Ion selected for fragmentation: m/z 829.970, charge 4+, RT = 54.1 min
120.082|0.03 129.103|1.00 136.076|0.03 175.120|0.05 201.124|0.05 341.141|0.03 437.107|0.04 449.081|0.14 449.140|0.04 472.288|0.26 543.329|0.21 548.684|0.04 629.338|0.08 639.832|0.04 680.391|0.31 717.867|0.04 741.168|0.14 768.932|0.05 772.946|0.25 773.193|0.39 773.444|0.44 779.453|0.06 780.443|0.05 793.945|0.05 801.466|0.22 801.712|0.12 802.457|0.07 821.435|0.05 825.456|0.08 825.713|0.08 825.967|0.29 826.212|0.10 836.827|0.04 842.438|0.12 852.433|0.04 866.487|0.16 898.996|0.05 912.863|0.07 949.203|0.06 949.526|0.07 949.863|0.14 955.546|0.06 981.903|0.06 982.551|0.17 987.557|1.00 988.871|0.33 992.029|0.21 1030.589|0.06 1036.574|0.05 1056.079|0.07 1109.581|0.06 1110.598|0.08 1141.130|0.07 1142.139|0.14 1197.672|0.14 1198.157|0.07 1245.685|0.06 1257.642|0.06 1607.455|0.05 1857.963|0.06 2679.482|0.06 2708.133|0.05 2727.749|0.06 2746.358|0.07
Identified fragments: 175.120 -> y1 +R | 472.288 -> y4 +PSL | 543.329 -> y5 +A | 680.391 -> y6 +H | 779.453 -> y7 +V | 866.487 -> y8 +S | 1109.581 -> y10 +GW | 898.996 -> y16++ | 992.029 -> y18++ +GE | 1056.079 -> y19++ +K | 1141.130 -> y21++ +GL | 1197.672 -> y22++ +L | 987.557 -> y27+++ | 772.946 -> y28++++ +K | 949.203 -> b26+++ | 1245.685 -> y23-NH3++ | 201.124 -> a2 | 825.456 -> prec-H2O++++ | 825.713 -> prec-NH3++++ | 120.082 -> Imm-F | 773.193 -> y28++++ M+1 | 773.444 -> y28++++ M+2 | 825.967 -> prec-NH3++++ M+1 | 826.212 -> prec-NH3++++ M+2
Plausible peptides:
1. DIKPENLLLGLKGELKIADFGWSVHAPSLR (0.90)
Modifications: none | Molecular formula: C153H246N40O42 | Calculated mass: 3315.8343 Da | Share of listed intensity explained: 52% | Backbone bonds with an ion: 14 of 29 | Species: Homo sapiens | Residues the ladder does not order: D1-I2, P4-L8, G10-L11, G13-E14, L15-F20, G21-W22, P27-L29

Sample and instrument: organism=Homo sapiens. Digest: trypsin. Fragmentation method: HCD.